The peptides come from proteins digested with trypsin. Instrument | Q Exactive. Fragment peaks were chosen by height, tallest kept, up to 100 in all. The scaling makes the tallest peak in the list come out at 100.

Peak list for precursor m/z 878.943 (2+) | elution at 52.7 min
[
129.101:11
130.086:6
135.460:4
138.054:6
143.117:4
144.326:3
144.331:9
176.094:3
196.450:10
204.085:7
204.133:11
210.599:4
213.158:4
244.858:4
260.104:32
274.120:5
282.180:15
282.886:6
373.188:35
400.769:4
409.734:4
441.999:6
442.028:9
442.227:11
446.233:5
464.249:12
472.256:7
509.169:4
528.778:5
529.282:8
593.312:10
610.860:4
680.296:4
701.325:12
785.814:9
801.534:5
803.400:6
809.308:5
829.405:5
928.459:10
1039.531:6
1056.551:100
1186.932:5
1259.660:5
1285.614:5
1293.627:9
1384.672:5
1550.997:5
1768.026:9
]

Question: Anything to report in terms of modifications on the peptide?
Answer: Yes, namely carbamidomethylation on C2.

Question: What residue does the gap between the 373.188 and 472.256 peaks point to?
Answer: The gap is 99.068, which matches valine (V), residue mass 99.068.

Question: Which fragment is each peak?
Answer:
ion	m/z
y2	204.13
y4	464.25
y7	803.40
y9	1056.55
y9²⁺	528.78
y11	1285.61
y14²⁺	829.41
b2	260.10
b3	373.19
b4	472.26
b6	701.33
b11	1293.63
y1-H2O	129.10
y1-NH3	130.09
y9-NH3	1039.53
internal LV	213.16
internal C(+57.02)L	274.12
internal LVND	442.23
internal PRPQN	593.31

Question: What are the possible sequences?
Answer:
#1 VC(+57.02)LVNDPRPQNPYGK (99%)